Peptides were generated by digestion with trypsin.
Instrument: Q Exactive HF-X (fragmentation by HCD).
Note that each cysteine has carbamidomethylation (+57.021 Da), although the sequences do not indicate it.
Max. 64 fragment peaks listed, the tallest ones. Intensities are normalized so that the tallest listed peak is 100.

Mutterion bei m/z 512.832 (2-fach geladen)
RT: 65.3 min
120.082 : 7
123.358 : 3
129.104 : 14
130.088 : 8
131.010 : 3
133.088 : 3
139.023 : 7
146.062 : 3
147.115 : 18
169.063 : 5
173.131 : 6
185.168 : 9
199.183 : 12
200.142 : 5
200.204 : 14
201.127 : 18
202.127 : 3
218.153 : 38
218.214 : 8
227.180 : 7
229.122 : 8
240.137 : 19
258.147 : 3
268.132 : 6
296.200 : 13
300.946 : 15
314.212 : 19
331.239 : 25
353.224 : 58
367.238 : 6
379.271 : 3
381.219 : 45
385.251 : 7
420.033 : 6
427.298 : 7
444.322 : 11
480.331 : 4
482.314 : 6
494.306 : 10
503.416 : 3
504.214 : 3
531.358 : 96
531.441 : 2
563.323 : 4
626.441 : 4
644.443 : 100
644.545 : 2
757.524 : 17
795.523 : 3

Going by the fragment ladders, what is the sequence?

At charge 2+, a precursor m/z of 512.832 gives a neutral mass of 1023.649 Da.

y ions in order from the C-terminus, measured from water plus a proton (19.018):
y1 147.115: +128.097 = K
y2 218.153: +71.038 = A
y3 331.239: +113.086 = L/I
y4 444.322: +113.083 = L/I
y5 531.358: +87.036 = S
y6 644.443: +113.085 = L/I
y7 757.524: +113.081 = L/I
The last y ion falls 267.13 short of MH+, which corresponds to a gap (residues unknown)

b ions, from the N-terminus, starting at a proton (1.007):
b(n) 169.063: +168.056 = a gap (residues unknown)
b(n) 268.132: +99.069 = V
b(n) 381.219: +113.087 = L/I
b(n) 494.306: +113.087 = L/I

That gives {168.056}VLLSLLAK; these steps do not settle the rest. L is written for L/I.

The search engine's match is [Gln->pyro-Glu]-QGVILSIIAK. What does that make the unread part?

The gap of 168.056 is [Gln->pyro-Glu]-QG, calculated 168.053.
The peptide's calculated mass is 1023.633 Da.

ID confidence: almost certain, 99%
Annotated peaks: y1 = 147.115; y2 = 218.153; y3 = 331.239; y4 = 444.322; y5 = 531.358; y6 = 644.443; y7 = 757.524; y7^2 = 379.271; b2 = 169.063; b3 = 268.132; b4 = 381.219; b5 = 494.306; y1-H2O = 129.104; y1-NH3 = 130.088; y2-H2O = 200.142; y2-NH3 = 201.127; y3-NH3 = 314.212; y4-NH3 = 427.298; b6-H2O = 563.323; a3 = 240.137; a4 = 353.224; int(IL-CO) = 199.183; int(IL) = 227.180; int(SIIA) = 385.251